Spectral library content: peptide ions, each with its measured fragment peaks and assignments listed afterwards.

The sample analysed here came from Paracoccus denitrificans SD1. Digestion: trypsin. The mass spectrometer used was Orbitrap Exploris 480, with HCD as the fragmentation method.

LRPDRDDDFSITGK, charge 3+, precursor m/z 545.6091
129.1024;100.0 "y1-H2O"
218.1498;93.4
147.1127;87.9 "y1"
609.2816;86.1 "b10++"
331.2336;80.8
310.2119;74.7
130.0862;58.8 "y1-NH3"
492.2308;55.4 "b8++"
204.1338;49.7 "y2"
527.3555;44.7
399.2601;44.2
699.3600;43.7
328.2247;42.7
432.2805;41.9
434.7173;41.6 "b7++"
215.1386;37.6
305.1817;37.5 "y3"
651.8252;35.6
223.1073;34.5
512.2645;34.4
600.2720;31.8 "b10-H2O++"
395.1685;30.1
665.8198;29.5 "b11++"
744.8547;28.3 "b13++"
253.1665;27.8 "b2-NH3"
159.1128;27.8
120.0809;27.2 "imm F"
841.4833;27.2
197.1284;25.5
175.1196;25.3 "b3-H2O++"
753.8639;25.3
707.3404;25.0 "b12-H2O++"
186.1230;23.2 "y2-H2O"
565.7649;23.1 "b9++"
716.3455;22.5 "b12++"
538.2708;21.1
136.0757;21.0
413.1767;20.7
286.1771;20.6
641.8514;19.5
904.4428;19.2
537.7681;19.2
371.2652;19.0
694.3417;17.5
702.8535;17.1
656.8157;17.0 "b11-H2O++"
200.1396;16.9
187.1078;16.5 "y2-NH3"
537.2741;16.5
377.2044;15.9 "b6++"
683.8190;15.8 "y12++ isotope"
683.3204;15.0 "y12++"
270.1917;15.0 "b2"
143.0811;14.9
735.4029;14.2
187.1440;13.6
702.3546;13.3
1074.5306;12.9
595.2880;11.6
239.1131;11.6
526.2625;7.3
185.1644;7.2
216.0984;7.2
539.9360;6.8 "parent-NH3+++"
How sure: confident, 99%

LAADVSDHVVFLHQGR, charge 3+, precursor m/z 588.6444
790.4022;100.0 "y14++"
157.1336;93.1 "a2"
185.1285;85.6 "b2"
856.4804;84.0 "y7"
890.5281;76.5
826.4225;59.3 "y15++ isotope"
757.4109;57.2 "y6"
172.0715;53.6
889.5253;51.5
825.9196;51.3 "y15++"
159.1129;50.0 "VS-CO internal"
497.2578;43.2 "y4"
733.4313;42.2
754.8843;37.3 "y13++"
697.3728;36.6 "y12++"
647.8359;36.3 "y11++"
546.8074;34.8 "y9++"
175.1192;34.1 "y1"
955.5479;33.6 "y8"
187.1078;31.5 "VS internal"
136.0760;29.3
285.1553;26.9
610.3428;26.8 "y5"
876.4465;25.0
875.4430;24.8
989.5354;24.8
507.2782;24.8
732.4355;22.6
360.2000;20.4 "y3"
888.5179;19.4
724.3225;18.8
129.1023;18.0
147.1129;17.9
988.5308;16.3
672.3458;15.0
625.2552;14.4
244.1654;13.7
144.0767;13.6
1092.6029;13.2 "y9"
201.1230;13.1
532.3103;13.0
130.0867;12.4
258.1085;12.3 "AAD internal"
232.1404;12.0 "y2"
1070.6257;12.0
402.2030;11.2
439.1958;11.0 "VSDH internal"
604.3187;10.8 "y10++"
538.2668;10.8
527.2686;10.6 "y14+++"
401.6987;10.3
411.2002;10.2
913.3968;10.0
781.4033;9.9 "y14-H2O++"
340.1223;9.9 "SDH internal"
781.8915;9.7 "y14-NH3++"
1003.6165;9.5
268.1266;9.4
1294.6595;9.2 "y11"
833.5031;9.0
515.2853;8.9
229.1186;8.9
597.2637;8.8
490.2529;8.8
How sure: confident, 99%

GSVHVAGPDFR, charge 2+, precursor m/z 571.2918
322.1869;100.0 "y2"
110.0716;86.0 "imm H"
272.1718;69.7
86.0971;69.4
662.3260;68.7 "y6"
136.0758;51.1
761.3934;43.6 "y7"
129.1022;43.0
650.3138;40.2
120.0810;35.5 "imm F"
449.7316;33.1 "y8++"
381.1864;32.1 "b4"
175.1192;30.8 "y1"
265.1177;30.0
237.1350;29.7 "VH internal"
143.1178;26.4 "VA-CO internal"
147.1128;26.1
480.2598;24.7 "b5"
255.1458;23.8
543.2729;23.5
97.3649;22.7
84.0815;21.7
130.0869;20.4
850.4325;19.6
591.2938;19.4 "y5"
207.1137;17.8
353.1935;17.4 "b8++"
898.4594;17.1 "y8"
452.2616;17.0 "a5"
972.4163;17.0
553.2562;16.5
171.1134;14.2 "VA internal"
102.0554;7.1
209.1398;7.0 "VH-CO internal"
115.0866;6.5
293.1142;6.5
551.2970;6.4 "b6"
908.4807;6.4
227.1014;6.0
820.3969;6.0 "b9"
101.0712;5.9
702.3798;5.9
616.3115;5.8
187.1101;5.5 "SV internal"
380.1471;5.5
534.2686;5.5 "y4"
605.3197;5.3
436.7298;5.2
424.2025;5.2
664.2779;5.1
687.3528;5.1 "b8-H2O"
322.2196;5.0
250.1197;4.9
357.1813;4.4
706.3796;4.4
183.1125;4.3
188.9653;4.2
404.2273;4.2
652.2727;4.2
662.4155;4.2
158.0944;4.1 "y1-NH3"
97.8078;4.1
308.6581;4.1
815.1028;4.1
How sure: confident, 99%

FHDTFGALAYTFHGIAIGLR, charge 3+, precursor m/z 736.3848
285.1342;100.0 "b2"
699.4506;71.2 "y7"
836.5095;49.9 "y8"
1247.6898;32.3 "y11"
962.5106;31.9 "y18++ isotope"
992.0634;31.4
1084.6259;31.2 "y10"
983.5790;29.9 "y9"
257.1393;29.5 "a2"
268.1078;29.3
687.3618;29.1 "y19+++"
418.7585;27.9 "y8++"
1318.7279;27.8 "y12"
400.1608;26.0 "b3"
962.0090;23.6 "y18++"
166.0611;19.0
529.3454;18.6 "y5"
780.4374;18.2 "y15++"
253.0930;15.4 "HD internal"
960.4562;14.5 "b9"
776.3349;13.3 "b7"
624.3474;12.8 "y11++"
904.4978;12.4 "y17++"
175.1190;12.0 "y1"
889.4207;11.6 "b8"
853.9716;11.6 "y16++"
642.4299;11.0 "y6"
943.5416;10.6
345.2238;10.2 "y3"
659.8687;10.2 "y12++"
212.1181;9.7
1431.8063;9.5 "y13"
681.6963;9.5
716.4114;9.3 "y13++"
492.2088;9.0
505.7763;8.2
501.2079;7.4 "b4"
732.4420;7.2
458.3083;6.9 "y4"
681.3535;6.5
730.7145;6.5 "parent-NH3+++"
1206.5588;6.4 "b11-H2O"
542.8150;5.9 "y10++"
724.7041;5.9
382.1443;5.9
242.1493;5.9 "GAL internal"
492.2921;5.8 "y9++"
199.1804;5.8
421.1700;5.7 "DTFG internal"
1224.5735;5.7 "b11"
605.2925;5.6
751.9293;5.5 "y14++"
543.3075;5.5
548.3213;5.5
1010.5425;5.2
953.0035;4.9 "y18-H2O++"
661.7100;4.9
1560.8741;4.8
630.2674;4.7 "b5-H2O"
483.1983;4.7 "b4-H2O"
676.3320;4.6
620.2766;4.5
276.1339;4.5 "FGA internal"
648.2735;4.3 "b5"
How sure: confident, 99%

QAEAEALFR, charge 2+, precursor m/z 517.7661
86.0970;100.0 "imm L/I"
508.7614;74.2 "parent-H2O++"
506.3088;36.6 "y4"
835.4296;30.2 "y7"
185.1647;28.6
706.3885;28.5 "y6"
72.0815;24.8
635.3505;24.0 "y5"
312.1186;21.9 "b3-NH3"
175.1190;20.9 "y1"
102.0554;20.1 "imm E"
182.0925;19.0 "b2-H2O"
183.0763;18.7 "b2-NH3"
155.0814;17.7
201.0870;16.8 "AE internal"
172.1079;14.9 "a2"
84.0814;14.3
322.1868;14.1 "y2"
101.0714;13.3 "a1"
154.0972;13.3
821.4489;12.5
435.2710;11.6 "y3"
129.1021;10.9
84.0451;10.3 "imm E-H2O"
416.2611;9.9
120.0810;9.0 "imm F"
834.4121;8.9
200.1029;8.7 "b2"
173.1286;8.5
383.1567;8.2 "b4-NH3"
201.1231;7.7
921.4373;7.4
719.3830;7.2
572.3184;7.2
130.0500;6.4
159.0770;6.4
822.4626;6.3
906.4715;6.3 "y8"
110.0716;6.0
213.1592;5.9
311.1343;5.9 "b3-H2O"
136.0759;5.9
625.8049;5.6
147.1132;5.5
141.0662;5.2
187.0711;5.1
199.1803;5.0
305.1601;4.9 "y2-NH3"
173.0922;4.8 "AE-CO internal"
569.2654;4.8
499.7578;4.6
732.3683;4.5
97.3631;4.3
284.1245;4.3
337.1501;4.2
817.4132;4.2 "y7-H2O"
560.2596;4.1
329.1447;3.7 "b3"
215.1390;3.4
617.3416;3.4 "y5-H2O"
127.0869;3.3
582.2528;3.2 "b6-H2O"
365.1450;3.1
907.4622;3.1
How sure: confident, 99%